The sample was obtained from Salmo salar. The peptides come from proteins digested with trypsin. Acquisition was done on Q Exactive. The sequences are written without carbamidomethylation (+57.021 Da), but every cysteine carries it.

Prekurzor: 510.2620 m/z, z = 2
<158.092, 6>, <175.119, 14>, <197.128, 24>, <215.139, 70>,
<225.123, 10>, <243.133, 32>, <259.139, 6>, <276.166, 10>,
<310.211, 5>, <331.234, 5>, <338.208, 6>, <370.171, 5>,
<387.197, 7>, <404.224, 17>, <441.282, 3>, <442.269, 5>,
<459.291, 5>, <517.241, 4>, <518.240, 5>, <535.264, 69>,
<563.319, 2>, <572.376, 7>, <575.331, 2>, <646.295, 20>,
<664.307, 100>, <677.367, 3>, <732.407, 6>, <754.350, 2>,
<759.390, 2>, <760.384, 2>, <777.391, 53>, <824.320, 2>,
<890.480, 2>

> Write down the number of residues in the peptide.
The peptide has 8 residues.

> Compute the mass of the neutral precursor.
In daltons, 1018.509, from (m/z − 1.00728) × 2.

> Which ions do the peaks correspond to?
y1 (175.12), y2 (276.17), y3 (404.22), y4 (535.26), y5 (664.31), y6 (777.39), y7 (890.48), b2 (243.13), y1-NH3 (158.09), y2-NH3 (259.14), y3-NH3 (387.20), y4-NH3 (518.24), y5-H2O (646.30), b2-H2O (225.12), b3-H2O (338.21), a2 (215.14)

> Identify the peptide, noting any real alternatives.
ELIEMQTR (almost certain, 99%)

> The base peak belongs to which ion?
m/z: 664.307 | Ion: y5 | Description: the last 5 residues (EMQTR), charge 1+

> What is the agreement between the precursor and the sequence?
Using the theoretical m/z of 510.2631, one obtains an error of -2.2 ppm.

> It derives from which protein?
Carboxypeptidase B2 (LOC106574315, A0A1S3MQX7), residues 101 to 108 (other genes whose proteins hold it: 1).